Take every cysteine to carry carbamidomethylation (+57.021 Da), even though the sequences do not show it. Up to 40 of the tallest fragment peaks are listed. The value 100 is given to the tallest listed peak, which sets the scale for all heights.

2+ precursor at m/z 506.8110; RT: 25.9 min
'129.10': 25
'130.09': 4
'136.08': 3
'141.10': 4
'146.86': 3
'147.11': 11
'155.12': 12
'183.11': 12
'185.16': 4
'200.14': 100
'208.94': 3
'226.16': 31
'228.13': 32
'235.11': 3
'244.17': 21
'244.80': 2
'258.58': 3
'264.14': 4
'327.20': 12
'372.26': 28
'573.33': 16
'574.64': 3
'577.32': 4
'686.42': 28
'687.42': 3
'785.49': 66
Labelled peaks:
129.10	y1-H2O
130.09	y1-NH3
147.11	y1
200.14	a2
226.16	PK internal
228.13	b2
327.20	b3
372.26	y3
573.33	y5
686.42	y6
785.49	y7
Possible sequences:
1. NIVLSNPKK	almost certain
Mods: none | Elemental formula: C45H81N13O13 | Precursor error: -0.2 ppm | Intensity explained: 81% | Neutral mass: 1011.607 Da

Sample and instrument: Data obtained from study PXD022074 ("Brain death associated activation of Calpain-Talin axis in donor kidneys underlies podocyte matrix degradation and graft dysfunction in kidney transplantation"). The sample was prepared from Homo sapiens. The sample: run type: fraction series; material: kidney cortex biopsy, pooled; fraction: gel slice 18. The peptides come from proteins digested with trypsin. The spectra were recorded on Q Exactive HF.